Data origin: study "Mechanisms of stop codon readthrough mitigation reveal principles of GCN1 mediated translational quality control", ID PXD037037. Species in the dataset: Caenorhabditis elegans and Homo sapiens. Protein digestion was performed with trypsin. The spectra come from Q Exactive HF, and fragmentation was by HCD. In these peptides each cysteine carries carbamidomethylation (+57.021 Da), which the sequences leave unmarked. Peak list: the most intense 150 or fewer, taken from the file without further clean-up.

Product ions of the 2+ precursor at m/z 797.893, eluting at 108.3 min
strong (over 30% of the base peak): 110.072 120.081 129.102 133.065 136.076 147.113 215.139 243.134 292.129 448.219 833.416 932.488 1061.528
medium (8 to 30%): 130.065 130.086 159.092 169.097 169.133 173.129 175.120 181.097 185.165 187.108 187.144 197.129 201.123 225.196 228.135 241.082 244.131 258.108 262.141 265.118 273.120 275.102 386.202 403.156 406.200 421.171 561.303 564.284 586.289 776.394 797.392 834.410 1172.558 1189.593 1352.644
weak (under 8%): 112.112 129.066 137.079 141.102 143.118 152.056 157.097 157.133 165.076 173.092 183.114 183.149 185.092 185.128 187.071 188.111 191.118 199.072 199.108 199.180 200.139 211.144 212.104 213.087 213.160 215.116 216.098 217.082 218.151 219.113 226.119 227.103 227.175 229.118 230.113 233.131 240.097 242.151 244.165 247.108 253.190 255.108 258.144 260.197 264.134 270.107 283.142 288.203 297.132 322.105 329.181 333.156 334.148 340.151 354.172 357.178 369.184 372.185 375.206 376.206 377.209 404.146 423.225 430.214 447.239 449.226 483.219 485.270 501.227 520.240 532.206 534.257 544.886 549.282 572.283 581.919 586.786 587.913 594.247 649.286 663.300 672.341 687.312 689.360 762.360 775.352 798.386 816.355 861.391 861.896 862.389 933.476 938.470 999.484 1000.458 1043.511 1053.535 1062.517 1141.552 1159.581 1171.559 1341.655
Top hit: IEYQEVGSQIWDK
How sure: confident, 99%
Modifications: none
Elemental formula: C72H107N17O24
Share of listed intensity explained: 54%
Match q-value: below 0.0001
Protein: Twitchin (unc-22, Q23551)
Location: 4572-4584
Taxon: Caenorhabditis elegans
Neutral mass: 1593.771 Da
Order not shown by the fragments: I1-E2
Matched peaks: y1-H2O 129.10; y1-NH3 130.09; imm Y 136.08; imm Y 13C 137.08; y1 147.11; internal VG 157.10; imm W 159.09; internal EV-CO 201.12; a2 215.14; internal SQ 216.10; internal EV 229.12; internal QE-CO 230.11; internal QE-H2O 240.10; internal QI 242.15; b2 243.13; y2-H2O 244.13; internal GSQ-H2O 255.11; internal QE 258.11; y2 262.14; internal YQ-CO 264.13; internal GSQ 273.12; internal YQ 292.13; internal SQI 329.18; internal QEV 357.18; internal GSQI 386.20; b3 406.20; internal EYQ 421.17; y3-H2O 430.21; y3 448.22; y3 13C 449.23; internal YQEV 520.24; b4 534.26; y4 561.30; y10-H2O^2 586.29; y10-H2O^2 13C 586.79; b5 663.30; y5-NH3 672.34; y5 689.36; b6 762.36; y6 776.39; y7 833.42; y8 932.49; y9-H2O 1043.51; y9 1061.53; y10-H2O 1171.56; y10-NH3 1172.56; y10 1189.59; y11 1352.64